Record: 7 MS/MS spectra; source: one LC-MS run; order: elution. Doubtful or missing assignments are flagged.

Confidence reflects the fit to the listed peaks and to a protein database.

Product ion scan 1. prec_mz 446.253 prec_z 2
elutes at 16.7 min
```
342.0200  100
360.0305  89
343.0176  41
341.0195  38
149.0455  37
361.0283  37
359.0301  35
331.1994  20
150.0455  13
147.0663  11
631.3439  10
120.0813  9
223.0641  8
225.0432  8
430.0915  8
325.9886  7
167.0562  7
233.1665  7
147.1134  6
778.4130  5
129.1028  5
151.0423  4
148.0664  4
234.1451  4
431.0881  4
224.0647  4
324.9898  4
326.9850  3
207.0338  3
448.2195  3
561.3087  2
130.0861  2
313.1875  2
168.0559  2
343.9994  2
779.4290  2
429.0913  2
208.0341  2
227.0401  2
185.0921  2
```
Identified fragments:
147.1134,y1
234.1451,y2
331.1994,y3
631.3439,y6
778.4130,y7
561.3087,b5
129.1028,y1-H2O
130.0861,y1-NH3
313.1875,y3-H2O
233.1665,a2
120.0813,Imm-F
Ranked matches:
1) LFGKDPSK (prob. 85%)
2) none of these (prob. 15%)
Monoisotopic mass: 890.4862 Da | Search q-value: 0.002 | Taxon: Saccharomyces cerevisiae | Neutral mass: 890.491 Da

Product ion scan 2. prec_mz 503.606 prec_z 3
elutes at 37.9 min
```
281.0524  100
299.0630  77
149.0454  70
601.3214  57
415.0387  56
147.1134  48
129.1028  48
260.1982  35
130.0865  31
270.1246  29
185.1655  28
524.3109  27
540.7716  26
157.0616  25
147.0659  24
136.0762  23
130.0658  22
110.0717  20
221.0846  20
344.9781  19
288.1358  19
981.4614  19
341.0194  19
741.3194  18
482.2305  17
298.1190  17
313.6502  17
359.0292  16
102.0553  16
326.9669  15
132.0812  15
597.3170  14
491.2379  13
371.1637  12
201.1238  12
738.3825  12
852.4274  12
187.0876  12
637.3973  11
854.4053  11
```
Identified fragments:
147.1134,y1
260.1982,y2
524.3109,y4
637.3973,y5
187.0876,b3++
129.1028,y1-H2O
130.0865,y1-NH3
313.6502,b5-H2O++
741.3194,b6-H2O
371.1637,b6-H2O++
854.4053,b7-H2O
102.0553,a1
136.0762,Imm-Y
Ranked matches:
1) EKDRN(deam)DLITYLK (prob. 85%)
2) none of these (prob. 15%)
Monoisotopic mass: 1507.7882 Da | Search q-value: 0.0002 | Taxon: Saccharomyces cerevisiae | Neutral mass: 1507.796 Da

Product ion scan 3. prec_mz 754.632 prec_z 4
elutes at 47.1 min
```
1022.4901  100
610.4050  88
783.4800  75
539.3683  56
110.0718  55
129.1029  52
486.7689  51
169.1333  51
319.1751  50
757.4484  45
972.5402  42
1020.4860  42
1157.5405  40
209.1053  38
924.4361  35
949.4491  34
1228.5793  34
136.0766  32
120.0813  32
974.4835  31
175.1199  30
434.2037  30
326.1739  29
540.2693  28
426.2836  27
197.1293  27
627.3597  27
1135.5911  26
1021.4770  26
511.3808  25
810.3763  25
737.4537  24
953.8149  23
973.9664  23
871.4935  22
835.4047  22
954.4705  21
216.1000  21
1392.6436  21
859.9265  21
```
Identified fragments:
175.1199,y1
319.1751,y3
434.2037,y4
835.4047,y8
949.4491,y9
1020.4860,y10
1157.5405,y11
1228.5793,y12
810.3763,y15++
859.9265,y16++
924.4361,y17++
973.9664,y18++
1022.4901,y19++
953.8149,y27+++
426.2836,b4
539.3683,b5
610.4050,b6
757.4484,b7
871.4935,b8
972.5402,b9
486.7689,b9++
169.1333,PV-CO internal
197.1293,PV internal
209.1053,AH internal
216.1000,NT internal
326.1739,PVE internal
540.2693,PVEVD internal
110.0718,Imm-H
136.0766,Imm-Y
Ranked matches:
1) RLGVIAM(ox)NTPVEVDIYAHANSTNVN(deam)GSR (prob. 98%)
Monoisotopic mass: 3014.4880 Da | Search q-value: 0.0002 | Taxon: Saccharomyces cerevisiae | Neutral mass: 3014.499 Da

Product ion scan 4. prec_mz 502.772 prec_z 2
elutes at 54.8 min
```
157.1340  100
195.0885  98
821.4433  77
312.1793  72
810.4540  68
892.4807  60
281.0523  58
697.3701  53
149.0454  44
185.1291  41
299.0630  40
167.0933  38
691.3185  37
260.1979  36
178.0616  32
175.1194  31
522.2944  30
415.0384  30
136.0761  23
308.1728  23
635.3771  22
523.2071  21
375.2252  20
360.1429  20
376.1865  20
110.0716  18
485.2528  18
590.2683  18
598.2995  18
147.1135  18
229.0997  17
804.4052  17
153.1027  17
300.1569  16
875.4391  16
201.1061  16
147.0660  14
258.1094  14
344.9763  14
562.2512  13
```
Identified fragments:
175.1194,y1
598.2995,y4
697.3701,y5
810.4540,y6
195.0885,b2
308.1728,b3
167.0933,a2
376.1865,VEF internal
110.0716,Imm-H
Ranked matches:
1) GHLVEFFR (prob. 98%)
Monoisotopic mass: 1003.5240 Da | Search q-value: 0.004 | Taxon: Saccharomyces cerevisiae | Neutral mass: 1003.529 Da

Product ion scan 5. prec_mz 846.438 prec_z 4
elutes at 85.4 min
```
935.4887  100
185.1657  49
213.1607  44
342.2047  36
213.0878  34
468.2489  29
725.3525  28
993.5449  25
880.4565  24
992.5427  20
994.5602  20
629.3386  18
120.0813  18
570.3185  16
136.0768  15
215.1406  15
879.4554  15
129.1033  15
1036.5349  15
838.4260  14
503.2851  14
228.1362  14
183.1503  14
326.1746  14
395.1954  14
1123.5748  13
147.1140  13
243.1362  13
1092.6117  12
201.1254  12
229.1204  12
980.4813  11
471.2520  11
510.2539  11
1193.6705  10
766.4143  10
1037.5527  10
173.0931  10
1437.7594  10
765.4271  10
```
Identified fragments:
147.1140,y1
510.2539,y4
725.3525,y6
838.4260,y7
935.4887,y8
468.2489,y8++
1036.5349,y9
1123.5748,y10
213.1607,b2
342.2047,b3
570.3185,b5
766.4143,b14++
129.1033,y1-H2O
185.1657,a2
201.1254,LS internal
213.0878,PD internal
215.1406,IE-CO internal
229.1204,ID internal
243.1362,IE internal
326.1746,PDL internal
471.2520,IEID internal
120.0813,Imm-F
136.0768,Imm-Y
Ranked matches:
1) VIEIDLSAIEPHVN(deam)GPFTPDLSTPISQYAEK as its M+1 isotope (prob. 90%)
Monoisotopic mass: 3380.7028 Da | Taxon: Saccharomyces cerevisiae | Neutral mass: 3381.723 Da (M+1 peak)

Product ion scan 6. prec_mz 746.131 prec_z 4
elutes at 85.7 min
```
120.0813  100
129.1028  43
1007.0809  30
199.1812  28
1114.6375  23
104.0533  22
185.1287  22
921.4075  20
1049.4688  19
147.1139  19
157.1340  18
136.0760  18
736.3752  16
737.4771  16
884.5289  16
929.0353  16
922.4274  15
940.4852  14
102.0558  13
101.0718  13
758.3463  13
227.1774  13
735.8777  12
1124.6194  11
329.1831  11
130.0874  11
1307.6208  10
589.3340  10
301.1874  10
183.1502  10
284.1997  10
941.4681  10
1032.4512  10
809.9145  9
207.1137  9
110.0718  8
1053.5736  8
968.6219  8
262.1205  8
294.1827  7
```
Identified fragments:
147.1139,y1
589.3340,y6
940.4852,y9
1053.5736,y10
1124.6194,y11
735.8777,y14++
884.5289,b8
129.1028,y1-H2O
130.0874,y1-NH3
101.0718,Imm-Q
102.0558,Imm-E
104.0533,Imm-M
110.0718,Imm-H
120.0813,Imm-F
736.3752,y14++ isotope
Ranked matches:
1) GLKPIVEFMSFN(deam)FSMQAIDHVVNSAAK (prob. 80%)
2) GLKPIVEFMSFNFSMQ(deam)AIDHVVNSAAK (prob. 5%)
3) none of these (prob. 15%)
Taxon: Saccharomyces cerevisiae | Neutral mass: 2980.495 Da

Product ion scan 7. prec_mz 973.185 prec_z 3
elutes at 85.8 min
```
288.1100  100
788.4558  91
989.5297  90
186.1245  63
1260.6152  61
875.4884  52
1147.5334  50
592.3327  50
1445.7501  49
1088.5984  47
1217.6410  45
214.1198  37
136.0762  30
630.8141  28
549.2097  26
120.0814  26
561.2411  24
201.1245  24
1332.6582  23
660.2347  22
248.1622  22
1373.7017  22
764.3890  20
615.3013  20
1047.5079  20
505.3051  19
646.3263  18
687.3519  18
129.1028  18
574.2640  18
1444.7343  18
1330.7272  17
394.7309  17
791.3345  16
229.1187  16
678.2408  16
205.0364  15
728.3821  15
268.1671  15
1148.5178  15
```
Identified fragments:
248.1622,y2
505.3051,y5
592.3327,y6
788.4558,y8
394.7309,y8++
875.4884,y9
989.5297,y10
1088.5984,y11
1217.6410,y12
1330.7272,y13
1445.7501,y14
129.1028,y1-H2O
Ranked matches:
1) EDELLATIETDKIDIEVNSPVSGTVTK as its M+1 isotope (prob. 90%)
Monoisotopic mass: 2915.4863 Da | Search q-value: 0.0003 | Taxon: Saccharomyces cerevisiae | Neutral mass: 2916.533 Da (M+1 peak)

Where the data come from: Material from Saccharomyces cerevisiae was analysed. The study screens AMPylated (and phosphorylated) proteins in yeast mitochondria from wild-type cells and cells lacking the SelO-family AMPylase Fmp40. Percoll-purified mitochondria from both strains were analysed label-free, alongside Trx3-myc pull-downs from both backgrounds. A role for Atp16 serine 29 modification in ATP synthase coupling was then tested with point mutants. Experimental condition: material: mitochondria; genotype: wild type; method: Orbitrap Exploris 480, DDA positive mode. Digestion: trypsin. Precursors were fragmented using HCD.